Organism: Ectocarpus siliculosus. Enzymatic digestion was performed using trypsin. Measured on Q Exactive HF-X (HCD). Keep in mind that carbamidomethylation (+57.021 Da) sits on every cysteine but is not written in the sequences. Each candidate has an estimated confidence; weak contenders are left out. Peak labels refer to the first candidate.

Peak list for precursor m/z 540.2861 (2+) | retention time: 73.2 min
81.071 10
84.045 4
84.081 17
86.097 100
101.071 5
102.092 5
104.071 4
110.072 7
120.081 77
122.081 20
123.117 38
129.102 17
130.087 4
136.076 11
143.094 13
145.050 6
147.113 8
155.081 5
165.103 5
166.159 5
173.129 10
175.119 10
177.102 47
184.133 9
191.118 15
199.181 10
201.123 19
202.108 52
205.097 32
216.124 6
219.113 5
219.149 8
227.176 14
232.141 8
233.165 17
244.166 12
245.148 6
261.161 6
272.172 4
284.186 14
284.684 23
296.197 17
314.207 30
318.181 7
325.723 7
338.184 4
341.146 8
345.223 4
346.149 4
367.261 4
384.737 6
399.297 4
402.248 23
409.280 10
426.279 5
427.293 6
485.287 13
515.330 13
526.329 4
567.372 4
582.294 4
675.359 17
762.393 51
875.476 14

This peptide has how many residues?
10 amino acid residues.

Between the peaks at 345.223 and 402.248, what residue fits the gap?
The residue mass of glycine (G) is 57.021, which matches the gap of 57.025.

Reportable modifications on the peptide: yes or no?
No modifications to list.

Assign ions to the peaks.
175.119: y_1+; 232.141: y_2+; 345.223: y_3+; 402.248: y_4+; 515.330: y_5+; 675.359: y_6+; 338.184: y_6++; 762.393: y_7+; 875.476: y_8+; 205.097: b_2+; 318.181: b_3+; 177.102: a_2+; 173.129: int LS-CO; 201.123: int LS; 233.165: int FL-CO; 261.161: int FL; 86.097: imm. L/I; 120.081: imm. F

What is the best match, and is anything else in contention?
GFLSCLGLGR (prob. 99%)

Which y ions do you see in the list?
y1, y2, y3, y4, y5, y6, y7 and y8.

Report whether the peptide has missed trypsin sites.
No, none.

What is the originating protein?
Uncharacterized protein (Esi_0036_0145, D8LLF8), residues 2 to 11.

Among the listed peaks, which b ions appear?
b2 and b3.